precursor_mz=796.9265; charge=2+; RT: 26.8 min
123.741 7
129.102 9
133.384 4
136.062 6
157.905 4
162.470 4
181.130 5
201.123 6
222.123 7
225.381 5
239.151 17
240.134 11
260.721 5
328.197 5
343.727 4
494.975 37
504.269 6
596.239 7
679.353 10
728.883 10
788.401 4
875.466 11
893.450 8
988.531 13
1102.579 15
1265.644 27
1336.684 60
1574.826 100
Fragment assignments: 1336.684: y12, 1265.644: y11, 239.151: b2-18, 1102.579: y10, 988.531: b8, 240.134: b2-17, 875.466: y8, 679.353: b12-17(2+), 728.883: b13-17(2+), 201.123: y2-18, 504.269: y5, 328.197: b3, 788.401: precursor-17(2+)
Proposed peptide: QKAYNLNRTPSTVT, 0.90
Precursor mass error: +4.2 ppm
Intensity explained: 48%
Cleavages seen: 6 of 13
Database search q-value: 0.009
Species: Homo sapiens
Neutral mass: 1591.838 Da

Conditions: Sample organism: Homo sapiens. Sample details: strain: C1R.B*35:01; material: B-lymphoblastoid cells; genotype: transfected with HLA-B*35:01; treatment: uninfected; extract: HLA class I peptides immunopurified with W6/32 antibody; fraction: pool 9. Enzyme field: none; sample not digested. Mass spectrometer used: Q Exactive.